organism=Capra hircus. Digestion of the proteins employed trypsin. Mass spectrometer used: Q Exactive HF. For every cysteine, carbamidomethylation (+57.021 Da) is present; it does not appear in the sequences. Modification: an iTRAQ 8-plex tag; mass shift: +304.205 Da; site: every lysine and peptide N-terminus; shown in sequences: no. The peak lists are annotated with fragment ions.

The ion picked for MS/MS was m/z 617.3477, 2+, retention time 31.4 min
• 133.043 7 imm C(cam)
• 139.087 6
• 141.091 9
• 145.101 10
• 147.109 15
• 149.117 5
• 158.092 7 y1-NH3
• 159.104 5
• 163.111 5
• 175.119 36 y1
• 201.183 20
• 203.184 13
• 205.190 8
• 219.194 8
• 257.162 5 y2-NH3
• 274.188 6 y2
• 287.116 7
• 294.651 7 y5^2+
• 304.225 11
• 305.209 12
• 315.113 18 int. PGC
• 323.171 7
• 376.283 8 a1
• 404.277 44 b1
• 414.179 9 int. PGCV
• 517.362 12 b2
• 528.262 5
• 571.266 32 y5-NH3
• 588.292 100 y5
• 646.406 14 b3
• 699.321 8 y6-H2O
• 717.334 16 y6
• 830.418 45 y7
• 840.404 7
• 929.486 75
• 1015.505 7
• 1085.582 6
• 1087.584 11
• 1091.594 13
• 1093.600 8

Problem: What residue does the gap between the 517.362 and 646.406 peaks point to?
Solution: A residue mass of 129.043, that of glutamate (E), matches the observed gap of 129.044.

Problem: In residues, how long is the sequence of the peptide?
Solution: 8 amino acid residues.

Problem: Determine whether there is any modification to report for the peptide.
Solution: None.

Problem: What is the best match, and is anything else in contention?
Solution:
* VIEPGCVR - 0.98

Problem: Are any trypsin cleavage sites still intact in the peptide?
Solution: Zero missed sites.

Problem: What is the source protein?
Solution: DnaJ heat shock protein family (Hsp40) member A2 (A0A8C2S8D4), residues 308 to 315; number of other genes with the same peptide: 1.

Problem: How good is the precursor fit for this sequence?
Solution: -3.7 ppm, based on a calculated m/z of 617.3500.

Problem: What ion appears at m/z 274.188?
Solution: m/z 274.188 is y2: the last 2 residues (VR), charge 1+.